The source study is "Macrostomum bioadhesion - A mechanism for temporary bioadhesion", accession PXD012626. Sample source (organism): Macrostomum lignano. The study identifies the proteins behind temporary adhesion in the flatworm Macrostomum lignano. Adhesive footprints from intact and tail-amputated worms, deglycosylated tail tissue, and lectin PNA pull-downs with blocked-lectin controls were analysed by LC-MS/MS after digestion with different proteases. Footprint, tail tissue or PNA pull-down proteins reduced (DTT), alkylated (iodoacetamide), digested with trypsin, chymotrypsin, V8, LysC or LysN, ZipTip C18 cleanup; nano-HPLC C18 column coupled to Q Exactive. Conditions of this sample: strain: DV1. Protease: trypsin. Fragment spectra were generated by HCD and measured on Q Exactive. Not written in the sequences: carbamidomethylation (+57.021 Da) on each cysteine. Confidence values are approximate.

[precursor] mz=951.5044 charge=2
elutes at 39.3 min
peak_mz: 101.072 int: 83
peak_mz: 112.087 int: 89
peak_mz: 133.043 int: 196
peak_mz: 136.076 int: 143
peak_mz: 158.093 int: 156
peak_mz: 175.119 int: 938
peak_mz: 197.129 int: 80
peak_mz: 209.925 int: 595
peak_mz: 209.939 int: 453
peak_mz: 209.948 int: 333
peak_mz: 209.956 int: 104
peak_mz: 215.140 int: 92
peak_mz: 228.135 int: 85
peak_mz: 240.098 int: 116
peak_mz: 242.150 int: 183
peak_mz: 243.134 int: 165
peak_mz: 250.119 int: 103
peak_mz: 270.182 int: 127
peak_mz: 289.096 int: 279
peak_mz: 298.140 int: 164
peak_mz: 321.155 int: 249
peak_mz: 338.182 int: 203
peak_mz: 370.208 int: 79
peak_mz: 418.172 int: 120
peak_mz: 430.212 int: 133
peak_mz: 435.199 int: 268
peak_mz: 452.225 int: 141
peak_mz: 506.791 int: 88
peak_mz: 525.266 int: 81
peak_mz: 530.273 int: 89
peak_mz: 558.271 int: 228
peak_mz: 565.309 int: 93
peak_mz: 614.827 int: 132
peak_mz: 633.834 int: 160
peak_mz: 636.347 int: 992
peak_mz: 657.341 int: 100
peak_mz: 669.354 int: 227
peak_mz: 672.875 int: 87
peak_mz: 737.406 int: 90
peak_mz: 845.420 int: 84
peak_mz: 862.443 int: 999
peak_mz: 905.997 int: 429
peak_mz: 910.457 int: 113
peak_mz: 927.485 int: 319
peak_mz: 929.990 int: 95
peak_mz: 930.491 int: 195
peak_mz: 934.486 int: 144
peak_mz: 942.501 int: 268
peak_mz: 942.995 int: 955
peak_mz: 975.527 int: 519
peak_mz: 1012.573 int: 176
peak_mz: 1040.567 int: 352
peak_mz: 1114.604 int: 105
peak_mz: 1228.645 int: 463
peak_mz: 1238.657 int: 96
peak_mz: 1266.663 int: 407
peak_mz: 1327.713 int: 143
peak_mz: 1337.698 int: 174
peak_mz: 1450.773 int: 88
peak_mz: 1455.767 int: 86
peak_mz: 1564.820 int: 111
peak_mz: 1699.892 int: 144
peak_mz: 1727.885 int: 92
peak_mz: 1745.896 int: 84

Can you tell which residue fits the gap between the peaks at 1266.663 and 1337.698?
Spacing 71.035 -> alanine (A), residue mass 71.037.

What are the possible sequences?
* VGLCQVNRLPEALNYR - 99%

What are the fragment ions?
y1 = 175.119 | y2 = 338.182 | y3 = 452.225 | y4 = 565.309 | y5 = 636.347 | y7 = 862.443 | y8 = 975.527 | y11²⁺ = 672.875 | b3 = 270.182 | b4 = 430.212 | b5 = 558.271 | b6 = 657.341 | b8 = 927.485 | b9 = 1040.567 | b11 = 1266.663 | b11²⁺ = 633.834 | b12 = 1337.698 | b12²⁺ = 669.354 | b13 = 1450.773 | b14 = 1564.820 | b15 = 1727.885 | y1-NH3 = 158.093 | y2-NH3 = 321.155 | y3-NH3 = 435.199 | y7-NH3 = 845.420 | y9-NH3 = 1114.604 | y10-NH3 = 1228.645 | y10-NH3²⁺ = 614.827 | y11-NH3 = 1327.713 | y12-NH3 = 1455.767 | b8-NH3 = 910.457 | a5 = 530.273 | a9 = 1012.573 | a15 = 1699.892 | precursor-H2O²⁺ = 942.501 | precursor-NH3²⁺ = 942.995 | int. QV = 228.135 | int. CQ = 289.096 | int. PEA = 298.140 | int. PEALN = 525.266 | immonium Q = 101.072 | immonium R-NH3 = 112.087 | immonium C(cam) = 133.043 | immonium Y = 136.076

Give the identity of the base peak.
What appears at m/z 862.443 is y7, namely the last 7 residues (PEALNYR), charge 1+.

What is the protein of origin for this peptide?
VWFD domain-containing protein (A0A1I8H5S9), residues 2375 to 2390; number of other genes with the same peptide: 3.

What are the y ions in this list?
y1, y2, y3, y4, y5, y7, y8 and y11.

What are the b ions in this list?
b3, b4, b5, b6, b8, b9, b11, b12, b13, b14 and b15.